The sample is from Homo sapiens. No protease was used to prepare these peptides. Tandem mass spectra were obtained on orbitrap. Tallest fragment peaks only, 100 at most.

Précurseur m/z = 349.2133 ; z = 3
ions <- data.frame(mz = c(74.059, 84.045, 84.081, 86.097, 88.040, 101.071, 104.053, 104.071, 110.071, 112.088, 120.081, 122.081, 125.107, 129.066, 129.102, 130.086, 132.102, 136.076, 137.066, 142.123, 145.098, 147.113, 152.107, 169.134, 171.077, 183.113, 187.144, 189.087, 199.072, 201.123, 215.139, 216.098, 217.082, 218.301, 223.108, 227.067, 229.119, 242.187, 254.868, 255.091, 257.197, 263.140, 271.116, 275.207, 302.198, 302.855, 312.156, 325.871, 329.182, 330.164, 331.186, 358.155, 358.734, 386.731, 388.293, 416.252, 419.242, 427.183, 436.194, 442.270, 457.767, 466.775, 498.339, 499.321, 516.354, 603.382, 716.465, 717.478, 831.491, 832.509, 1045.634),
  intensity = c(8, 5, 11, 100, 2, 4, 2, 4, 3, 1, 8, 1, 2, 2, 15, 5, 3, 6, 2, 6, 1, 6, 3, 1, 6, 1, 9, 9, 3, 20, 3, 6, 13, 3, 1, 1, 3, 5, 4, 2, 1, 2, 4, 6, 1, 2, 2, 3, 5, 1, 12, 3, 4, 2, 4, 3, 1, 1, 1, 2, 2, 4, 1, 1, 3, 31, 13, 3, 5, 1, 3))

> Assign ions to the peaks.
74.059 -> y1++; 84.045 -> imm(Q-NH3); 84.081 -> imm(K-NH3); 86.097 -> imm(L/I); 88.040 -> imm(D); 101.071 -> imm(Q); 129.102 -> y1-H2O+; 130.086 -> y1-NH3+; 147.113 -> y1+; 183.113 -> internal LS-H2O; 187.144 -> a2+; 189.087 -> internal TD-CO; 199.072 -> internal TD-H2O; 201.123 -> internal LS; 215.139 -> b2+; 216.098 -> internal SQ; 217.082 -> internal TD; 229.119 -> internal DL; 242.187 -> internal LK; 257.197 -> y2-H2O+; 275.207 -> y2+; 302.198 -> y5++; 312.156 -> b3-H2O+; 329.182 -> internal LSQ; 330.164 -> b3+; 358.734 -> y6++; 388.293 -> y3+; 416.252 -> y7++; 457.767 -> y8-H2O++; 466.775 -> y8++; 498.339 -> y4-H2O+; 499.321 -> y4-NH3+; 516.354 -> y4+; 603.382 -> y5+; 716.465 -> y6+; 831.491 -> y7+

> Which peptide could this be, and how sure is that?
LTDLSQLKK, 0.98

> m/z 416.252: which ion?
m/z 416.252, ion y7++, the last 7 residues (DLSQLKK), charge 2+.

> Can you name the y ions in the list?
y1, y2, y3, y4, y5, y6, y7 and y8.